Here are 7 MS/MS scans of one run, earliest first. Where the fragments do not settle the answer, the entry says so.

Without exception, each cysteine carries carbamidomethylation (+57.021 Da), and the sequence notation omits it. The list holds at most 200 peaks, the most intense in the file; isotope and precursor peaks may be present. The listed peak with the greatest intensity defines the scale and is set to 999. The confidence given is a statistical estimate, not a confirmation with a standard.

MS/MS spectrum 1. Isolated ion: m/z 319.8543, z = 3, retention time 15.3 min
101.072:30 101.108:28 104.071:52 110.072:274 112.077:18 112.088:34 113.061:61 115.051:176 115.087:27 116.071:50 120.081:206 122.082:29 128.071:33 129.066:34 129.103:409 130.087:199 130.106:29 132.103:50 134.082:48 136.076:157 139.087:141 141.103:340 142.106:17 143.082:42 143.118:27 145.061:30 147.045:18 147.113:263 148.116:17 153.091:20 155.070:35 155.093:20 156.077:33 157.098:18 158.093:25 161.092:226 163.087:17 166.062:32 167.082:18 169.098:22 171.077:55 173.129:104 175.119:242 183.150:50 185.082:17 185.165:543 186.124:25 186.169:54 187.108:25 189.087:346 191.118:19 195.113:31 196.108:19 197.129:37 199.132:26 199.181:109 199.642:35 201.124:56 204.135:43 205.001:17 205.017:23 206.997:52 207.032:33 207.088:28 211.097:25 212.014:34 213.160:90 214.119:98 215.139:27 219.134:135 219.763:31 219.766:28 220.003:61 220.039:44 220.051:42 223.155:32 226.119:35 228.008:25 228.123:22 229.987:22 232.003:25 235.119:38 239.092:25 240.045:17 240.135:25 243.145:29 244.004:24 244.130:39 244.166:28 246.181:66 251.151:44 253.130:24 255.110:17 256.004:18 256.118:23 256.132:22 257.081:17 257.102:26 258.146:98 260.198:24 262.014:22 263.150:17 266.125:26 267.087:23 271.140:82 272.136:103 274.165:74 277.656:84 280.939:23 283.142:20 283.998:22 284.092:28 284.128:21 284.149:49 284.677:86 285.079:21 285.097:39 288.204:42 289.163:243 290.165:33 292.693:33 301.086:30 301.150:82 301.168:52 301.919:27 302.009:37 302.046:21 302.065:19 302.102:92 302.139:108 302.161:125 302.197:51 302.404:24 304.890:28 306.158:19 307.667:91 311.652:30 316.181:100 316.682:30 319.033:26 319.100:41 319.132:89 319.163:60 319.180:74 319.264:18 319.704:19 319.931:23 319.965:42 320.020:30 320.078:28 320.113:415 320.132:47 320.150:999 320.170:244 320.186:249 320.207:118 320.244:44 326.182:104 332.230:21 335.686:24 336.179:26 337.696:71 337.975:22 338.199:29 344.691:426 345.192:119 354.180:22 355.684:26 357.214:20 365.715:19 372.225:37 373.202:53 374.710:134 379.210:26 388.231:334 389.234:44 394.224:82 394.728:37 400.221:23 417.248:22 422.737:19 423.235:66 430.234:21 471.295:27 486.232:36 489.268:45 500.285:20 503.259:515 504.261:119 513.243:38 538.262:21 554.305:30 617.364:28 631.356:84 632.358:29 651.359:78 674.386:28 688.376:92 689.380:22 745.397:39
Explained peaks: 147.113 y1 +K; 244.166 y2 +P; 503.259 y4 +VC; 631.356 y5 +K; 316.181 y5++; 688.376 y6 +G; 344.691 y6++; 745.397 y7 +G; 373.202 y7++; 422.737 y8++ +V; 213.160 b2 +IV; 129.103 y1-H2O; 130.087 y1-NH3; 486.232 y4-NH3; 307.667 y5-NH3++; 336.179 y6-NH3++; 185.165 a2; 214.119 int(VGG); 243.145 int(GGK); 130.106 y1-H2O iso1; 148.116 y1 iso1; 186.169 a2 iso1; 316.682 y5++ iso1; 345.192 y6++ iso1; 504.261 y4 iso1; 632.358 y5 iso1; 689.380 y6 iso1
Peptide: IVGGKVCPK - 0.25
Observed mass: 956.541 Da

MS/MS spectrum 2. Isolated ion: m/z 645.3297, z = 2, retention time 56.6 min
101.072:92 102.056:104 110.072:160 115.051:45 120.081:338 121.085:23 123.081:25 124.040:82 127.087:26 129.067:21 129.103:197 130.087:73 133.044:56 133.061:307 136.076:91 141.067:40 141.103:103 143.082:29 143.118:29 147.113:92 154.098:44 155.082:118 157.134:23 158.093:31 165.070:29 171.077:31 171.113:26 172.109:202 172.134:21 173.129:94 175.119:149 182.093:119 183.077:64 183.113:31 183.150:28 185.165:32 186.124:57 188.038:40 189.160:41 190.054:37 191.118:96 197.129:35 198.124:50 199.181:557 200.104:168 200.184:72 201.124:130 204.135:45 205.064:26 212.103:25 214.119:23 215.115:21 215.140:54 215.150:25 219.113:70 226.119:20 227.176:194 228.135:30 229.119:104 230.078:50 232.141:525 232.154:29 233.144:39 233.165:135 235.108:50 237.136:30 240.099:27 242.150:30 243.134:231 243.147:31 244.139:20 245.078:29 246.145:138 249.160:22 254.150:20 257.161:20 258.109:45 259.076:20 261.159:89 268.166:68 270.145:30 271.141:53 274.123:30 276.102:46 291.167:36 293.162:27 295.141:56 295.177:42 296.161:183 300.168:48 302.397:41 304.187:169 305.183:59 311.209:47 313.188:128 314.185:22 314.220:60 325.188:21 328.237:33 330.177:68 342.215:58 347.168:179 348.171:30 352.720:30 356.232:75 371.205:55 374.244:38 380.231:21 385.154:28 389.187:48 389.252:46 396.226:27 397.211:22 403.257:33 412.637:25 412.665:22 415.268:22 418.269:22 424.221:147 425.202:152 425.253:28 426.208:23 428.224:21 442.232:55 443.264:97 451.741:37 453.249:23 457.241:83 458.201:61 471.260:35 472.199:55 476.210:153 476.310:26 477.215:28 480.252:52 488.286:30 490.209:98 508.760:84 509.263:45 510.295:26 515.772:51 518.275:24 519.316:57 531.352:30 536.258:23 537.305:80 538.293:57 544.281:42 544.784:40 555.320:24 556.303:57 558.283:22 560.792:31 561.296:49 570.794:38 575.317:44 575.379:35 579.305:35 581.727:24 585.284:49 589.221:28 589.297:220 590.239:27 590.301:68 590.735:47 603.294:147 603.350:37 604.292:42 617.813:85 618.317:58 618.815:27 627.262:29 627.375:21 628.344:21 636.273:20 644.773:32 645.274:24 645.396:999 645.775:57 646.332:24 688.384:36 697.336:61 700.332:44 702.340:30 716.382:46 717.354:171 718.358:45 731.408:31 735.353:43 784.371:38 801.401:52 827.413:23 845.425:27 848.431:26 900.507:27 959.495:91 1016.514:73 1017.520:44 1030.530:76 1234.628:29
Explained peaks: 133.061 y1 +N; 246.145 y2 +L; 488.286 y3 +K(+114.04); 575.317 y4 +S; 735.353 y5 +C; 848.431 y6 +I; 200.104 b2 +QA; 313.188 b3 +L; 442.232 b4 +E; 555.320 b5 +I; 579.305 b9++; 115.051 y1-H2O; 228.135 y2-H2O; 229.119 y2-NH3; 471.260 y3-NH3; 182.093 b2-H2O; 183.077 b2-NH3; 295.177 b3-H2O; 296.161 b3-NH3; 424.221 b4-H2O; 425.202 b4-NH3; 537.305 b5-H2O; 538.293 b5-NH3; 697.336 b6-H2O; 784.371 b7-H2O; 570.794 b9-NH3++; 101.072 a1; 172.109 a2; 425.253 int(SK(+114.04)L-H2O); 443.264 int(SK(+114.04)L); 472.199 int(CSK(+114.04)-H2O); 490.209 int(CSK(+114.04)); 603.294 int(ICSK(+114.04)); 102.056 imm E; 133.044 imm C(cam); 426.208 b4-NH3 iso1; 604.292 int(ICSK(+114.04)) iso1
Peptide: QALEICSK(+114.04)LN - 0.98
Modifications: a diglycine remnant of ubiquitin on K8 | Elemental formula: C53H92N16O19S | Intensity explained: 23% | Protein: NUAK family SNF1-like kinase 1 (NUAK1, O60285) | Observed mass: 1288.645 Da

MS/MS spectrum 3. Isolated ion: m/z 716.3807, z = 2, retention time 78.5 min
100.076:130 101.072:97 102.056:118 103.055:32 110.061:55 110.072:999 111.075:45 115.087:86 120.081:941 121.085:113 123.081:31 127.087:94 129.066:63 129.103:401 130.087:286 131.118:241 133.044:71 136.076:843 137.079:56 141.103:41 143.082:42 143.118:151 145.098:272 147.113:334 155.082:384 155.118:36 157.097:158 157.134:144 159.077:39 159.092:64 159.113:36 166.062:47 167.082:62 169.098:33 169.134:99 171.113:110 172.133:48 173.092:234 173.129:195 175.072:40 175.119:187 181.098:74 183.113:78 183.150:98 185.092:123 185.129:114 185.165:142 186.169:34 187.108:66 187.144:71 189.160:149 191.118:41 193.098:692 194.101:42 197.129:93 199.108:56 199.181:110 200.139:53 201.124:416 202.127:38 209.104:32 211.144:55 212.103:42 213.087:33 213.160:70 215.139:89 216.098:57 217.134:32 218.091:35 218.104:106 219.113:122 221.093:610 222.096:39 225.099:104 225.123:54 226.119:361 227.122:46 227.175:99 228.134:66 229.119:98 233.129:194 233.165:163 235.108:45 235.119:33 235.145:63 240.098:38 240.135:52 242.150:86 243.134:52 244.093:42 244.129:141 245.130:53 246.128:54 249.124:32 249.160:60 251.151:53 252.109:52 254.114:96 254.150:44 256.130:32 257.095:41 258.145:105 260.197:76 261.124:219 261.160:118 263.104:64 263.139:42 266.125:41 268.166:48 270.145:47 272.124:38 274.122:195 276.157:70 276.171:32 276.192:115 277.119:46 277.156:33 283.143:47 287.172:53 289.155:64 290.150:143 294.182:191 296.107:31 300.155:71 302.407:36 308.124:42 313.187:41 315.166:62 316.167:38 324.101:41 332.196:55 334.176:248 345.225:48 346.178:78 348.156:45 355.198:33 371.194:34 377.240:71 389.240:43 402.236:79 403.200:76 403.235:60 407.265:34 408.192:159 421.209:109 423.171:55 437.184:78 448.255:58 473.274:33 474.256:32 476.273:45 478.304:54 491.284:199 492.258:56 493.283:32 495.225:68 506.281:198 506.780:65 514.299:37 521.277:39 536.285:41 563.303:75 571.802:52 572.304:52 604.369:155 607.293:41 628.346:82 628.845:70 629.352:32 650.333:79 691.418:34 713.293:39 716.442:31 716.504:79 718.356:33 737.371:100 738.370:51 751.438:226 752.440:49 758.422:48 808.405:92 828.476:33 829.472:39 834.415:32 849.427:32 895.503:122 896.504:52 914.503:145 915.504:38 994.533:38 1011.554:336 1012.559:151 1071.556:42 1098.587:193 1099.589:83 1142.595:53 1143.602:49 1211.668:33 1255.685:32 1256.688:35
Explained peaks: no assignments
Peptide: no confident match
Observed mass: 1430.747 Da

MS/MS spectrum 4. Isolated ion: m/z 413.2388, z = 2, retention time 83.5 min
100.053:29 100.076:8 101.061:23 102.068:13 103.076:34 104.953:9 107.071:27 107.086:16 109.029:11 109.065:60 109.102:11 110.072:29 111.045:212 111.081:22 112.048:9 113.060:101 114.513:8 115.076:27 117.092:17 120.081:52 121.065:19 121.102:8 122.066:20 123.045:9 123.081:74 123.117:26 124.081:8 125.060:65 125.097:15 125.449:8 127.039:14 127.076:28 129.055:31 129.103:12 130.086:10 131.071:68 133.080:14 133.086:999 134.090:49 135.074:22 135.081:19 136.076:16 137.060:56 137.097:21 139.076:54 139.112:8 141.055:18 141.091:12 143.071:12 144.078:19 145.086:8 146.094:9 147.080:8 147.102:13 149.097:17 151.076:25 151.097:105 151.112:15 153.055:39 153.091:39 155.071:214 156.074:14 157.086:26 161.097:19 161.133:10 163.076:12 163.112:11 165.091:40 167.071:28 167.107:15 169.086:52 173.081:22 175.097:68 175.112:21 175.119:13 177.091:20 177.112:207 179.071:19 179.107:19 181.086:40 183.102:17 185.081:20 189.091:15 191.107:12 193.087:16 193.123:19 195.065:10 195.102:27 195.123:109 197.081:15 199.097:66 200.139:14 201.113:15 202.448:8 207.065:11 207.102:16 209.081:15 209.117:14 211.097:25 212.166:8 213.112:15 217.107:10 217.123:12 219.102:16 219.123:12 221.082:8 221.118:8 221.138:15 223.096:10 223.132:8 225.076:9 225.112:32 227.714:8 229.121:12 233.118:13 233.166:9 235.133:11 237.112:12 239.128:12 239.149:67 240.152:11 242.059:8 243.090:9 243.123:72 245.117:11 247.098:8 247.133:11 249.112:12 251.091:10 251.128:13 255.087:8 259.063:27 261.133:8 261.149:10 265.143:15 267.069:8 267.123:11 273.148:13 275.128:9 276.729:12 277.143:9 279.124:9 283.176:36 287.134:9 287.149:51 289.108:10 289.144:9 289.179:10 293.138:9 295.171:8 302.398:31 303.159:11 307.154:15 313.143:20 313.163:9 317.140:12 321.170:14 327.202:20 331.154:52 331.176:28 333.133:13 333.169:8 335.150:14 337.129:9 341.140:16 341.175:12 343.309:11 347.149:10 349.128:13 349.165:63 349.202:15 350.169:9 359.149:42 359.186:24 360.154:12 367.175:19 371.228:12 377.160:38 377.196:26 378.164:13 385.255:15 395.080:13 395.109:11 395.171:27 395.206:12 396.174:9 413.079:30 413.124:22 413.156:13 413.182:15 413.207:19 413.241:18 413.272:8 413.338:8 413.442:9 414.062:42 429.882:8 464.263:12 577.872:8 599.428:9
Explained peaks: no assignments
Peptide: none found
Observed mass: 824.463 Da

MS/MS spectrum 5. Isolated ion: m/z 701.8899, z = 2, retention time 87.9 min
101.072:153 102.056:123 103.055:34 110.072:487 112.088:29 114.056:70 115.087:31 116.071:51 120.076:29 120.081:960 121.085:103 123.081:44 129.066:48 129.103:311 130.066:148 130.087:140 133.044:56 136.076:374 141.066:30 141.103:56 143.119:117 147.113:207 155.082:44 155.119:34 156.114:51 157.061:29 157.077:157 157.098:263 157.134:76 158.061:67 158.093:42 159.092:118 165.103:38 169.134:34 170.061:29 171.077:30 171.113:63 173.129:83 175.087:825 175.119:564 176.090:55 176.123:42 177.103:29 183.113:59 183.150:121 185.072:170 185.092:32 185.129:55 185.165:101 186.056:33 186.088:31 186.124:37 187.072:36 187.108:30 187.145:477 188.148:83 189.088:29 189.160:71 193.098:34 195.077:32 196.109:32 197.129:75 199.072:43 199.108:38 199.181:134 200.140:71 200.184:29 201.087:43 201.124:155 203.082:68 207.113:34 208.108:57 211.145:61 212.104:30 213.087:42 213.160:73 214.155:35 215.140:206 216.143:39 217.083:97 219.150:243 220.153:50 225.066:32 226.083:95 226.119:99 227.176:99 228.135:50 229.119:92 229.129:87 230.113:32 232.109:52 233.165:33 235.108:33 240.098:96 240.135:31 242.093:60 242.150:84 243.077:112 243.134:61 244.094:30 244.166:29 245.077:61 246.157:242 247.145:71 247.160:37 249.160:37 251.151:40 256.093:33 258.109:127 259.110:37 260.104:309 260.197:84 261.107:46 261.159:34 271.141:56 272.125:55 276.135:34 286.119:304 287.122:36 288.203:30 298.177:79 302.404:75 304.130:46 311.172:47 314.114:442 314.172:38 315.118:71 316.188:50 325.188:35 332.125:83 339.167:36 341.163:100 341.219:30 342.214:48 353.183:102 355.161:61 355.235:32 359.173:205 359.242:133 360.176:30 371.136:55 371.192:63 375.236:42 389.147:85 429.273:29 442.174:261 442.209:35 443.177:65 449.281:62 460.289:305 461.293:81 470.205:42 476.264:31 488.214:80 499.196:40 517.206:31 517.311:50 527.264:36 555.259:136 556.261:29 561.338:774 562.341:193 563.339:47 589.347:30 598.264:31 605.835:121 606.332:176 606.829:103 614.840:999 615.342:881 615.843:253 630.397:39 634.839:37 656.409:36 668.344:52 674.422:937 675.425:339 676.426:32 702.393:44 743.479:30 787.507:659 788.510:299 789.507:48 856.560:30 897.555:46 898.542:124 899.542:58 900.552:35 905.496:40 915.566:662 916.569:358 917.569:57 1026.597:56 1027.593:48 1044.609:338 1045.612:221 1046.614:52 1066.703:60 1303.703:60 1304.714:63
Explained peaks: no assignments
Peptide: no peptide assigned
Observed mass: 1401.765 Da

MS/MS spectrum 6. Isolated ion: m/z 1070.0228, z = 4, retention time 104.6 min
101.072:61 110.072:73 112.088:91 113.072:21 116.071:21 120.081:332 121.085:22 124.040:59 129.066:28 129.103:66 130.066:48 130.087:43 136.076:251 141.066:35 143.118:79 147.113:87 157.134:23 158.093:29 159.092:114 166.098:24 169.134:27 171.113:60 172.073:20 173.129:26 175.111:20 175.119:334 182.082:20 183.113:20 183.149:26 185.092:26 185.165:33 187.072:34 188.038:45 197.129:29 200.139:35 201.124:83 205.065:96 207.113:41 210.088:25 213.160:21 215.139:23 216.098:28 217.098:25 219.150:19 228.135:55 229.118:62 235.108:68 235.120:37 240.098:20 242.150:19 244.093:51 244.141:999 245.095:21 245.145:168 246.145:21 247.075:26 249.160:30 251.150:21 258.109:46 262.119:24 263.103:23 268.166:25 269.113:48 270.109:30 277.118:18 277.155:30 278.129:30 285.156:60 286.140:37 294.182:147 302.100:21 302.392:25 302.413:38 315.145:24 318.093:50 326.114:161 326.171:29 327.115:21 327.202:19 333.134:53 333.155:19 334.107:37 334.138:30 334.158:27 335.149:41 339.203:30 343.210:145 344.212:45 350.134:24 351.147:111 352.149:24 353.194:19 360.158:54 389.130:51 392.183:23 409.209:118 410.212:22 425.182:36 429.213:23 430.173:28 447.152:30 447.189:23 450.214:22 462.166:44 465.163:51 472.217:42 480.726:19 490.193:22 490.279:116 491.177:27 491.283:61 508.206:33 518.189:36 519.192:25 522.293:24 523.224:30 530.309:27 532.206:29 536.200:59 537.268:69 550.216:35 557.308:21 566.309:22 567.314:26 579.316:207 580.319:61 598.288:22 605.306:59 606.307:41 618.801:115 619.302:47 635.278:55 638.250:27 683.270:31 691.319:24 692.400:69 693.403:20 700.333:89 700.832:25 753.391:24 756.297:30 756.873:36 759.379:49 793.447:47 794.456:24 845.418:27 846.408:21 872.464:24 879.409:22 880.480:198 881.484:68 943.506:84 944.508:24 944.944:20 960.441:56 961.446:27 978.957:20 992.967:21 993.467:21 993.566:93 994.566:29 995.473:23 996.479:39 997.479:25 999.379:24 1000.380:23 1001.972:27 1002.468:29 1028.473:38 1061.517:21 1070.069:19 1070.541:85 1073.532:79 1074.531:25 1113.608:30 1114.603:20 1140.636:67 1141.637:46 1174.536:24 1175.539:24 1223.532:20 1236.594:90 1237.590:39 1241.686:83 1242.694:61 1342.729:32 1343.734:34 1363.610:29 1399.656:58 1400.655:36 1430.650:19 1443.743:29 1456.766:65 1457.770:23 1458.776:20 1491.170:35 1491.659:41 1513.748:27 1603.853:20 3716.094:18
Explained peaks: no assignments
Peptide: no peptide assigned
Observed mass: 4276.062 Da

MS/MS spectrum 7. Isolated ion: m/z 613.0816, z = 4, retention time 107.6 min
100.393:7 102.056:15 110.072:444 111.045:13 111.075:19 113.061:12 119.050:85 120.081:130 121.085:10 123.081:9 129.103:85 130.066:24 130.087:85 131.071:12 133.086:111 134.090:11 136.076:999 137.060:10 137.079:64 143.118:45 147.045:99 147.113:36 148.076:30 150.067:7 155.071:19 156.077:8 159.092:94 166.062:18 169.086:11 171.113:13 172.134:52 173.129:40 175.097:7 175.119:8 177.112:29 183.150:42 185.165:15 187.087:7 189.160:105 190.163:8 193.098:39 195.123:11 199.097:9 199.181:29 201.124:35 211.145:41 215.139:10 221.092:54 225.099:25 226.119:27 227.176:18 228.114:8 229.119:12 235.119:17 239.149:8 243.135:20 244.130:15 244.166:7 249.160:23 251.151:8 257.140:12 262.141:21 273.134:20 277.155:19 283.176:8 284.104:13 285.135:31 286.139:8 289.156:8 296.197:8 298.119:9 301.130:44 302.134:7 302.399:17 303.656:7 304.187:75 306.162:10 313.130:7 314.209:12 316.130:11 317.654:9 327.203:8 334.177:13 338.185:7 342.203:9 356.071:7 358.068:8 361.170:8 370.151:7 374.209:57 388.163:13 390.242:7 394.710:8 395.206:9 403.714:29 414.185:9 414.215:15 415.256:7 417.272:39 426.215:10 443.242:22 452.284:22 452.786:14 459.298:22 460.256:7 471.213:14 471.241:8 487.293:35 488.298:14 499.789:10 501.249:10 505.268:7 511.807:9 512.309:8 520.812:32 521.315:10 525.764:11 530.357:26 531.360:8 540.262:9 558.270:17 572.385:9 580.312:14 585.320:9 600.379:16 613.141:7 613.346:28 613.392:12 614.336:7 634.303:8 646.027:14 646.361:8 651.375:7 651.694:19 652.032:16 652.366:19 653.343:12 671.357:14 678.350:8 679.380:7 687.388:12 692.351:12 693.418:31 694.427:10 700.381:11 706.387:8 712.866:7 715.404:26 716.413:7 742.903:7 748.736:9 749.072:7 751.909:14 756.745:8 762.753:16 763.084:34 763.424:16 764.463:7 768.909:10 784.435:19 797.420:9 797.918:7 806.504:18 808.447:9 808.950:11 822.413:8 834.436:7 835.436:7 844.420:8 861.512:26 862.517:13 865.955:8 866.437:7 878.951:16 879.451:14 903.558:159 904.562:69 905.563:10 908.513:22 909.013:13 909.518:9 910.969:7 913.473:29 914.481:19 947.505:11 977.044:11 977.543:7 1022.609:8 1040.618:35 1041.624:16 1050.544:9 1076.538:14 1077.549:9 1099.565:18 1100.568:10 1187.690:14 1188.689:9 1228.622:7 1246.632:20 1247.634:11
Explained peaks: no assignments
Peptide: unassigned
Observed mass: 2448.297 Da

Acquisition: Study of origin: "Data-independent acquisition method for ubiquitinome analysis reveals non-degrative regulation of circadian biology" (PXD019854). The sample comes from Homo sapiens. The study develops a data-independent acquisition workflow for antibody-enriched diGly (ubiquitin remnant) peptides and applies it to TNF signaling and the circadian ubiquitinome in human cell lines. Experimental condition: strain: U2OS; material: cells; treatment: MG132 (proteasome inhibitor); dose: 10 µM; time: 4 h; medium: DMEM with 10% fetal bovine serum; extract: diGly (K-ε-GG) antibody enrichment; fraction: pool P1. Digestion enzyme: trypsin. Acquisition: HCD on Q Exactive.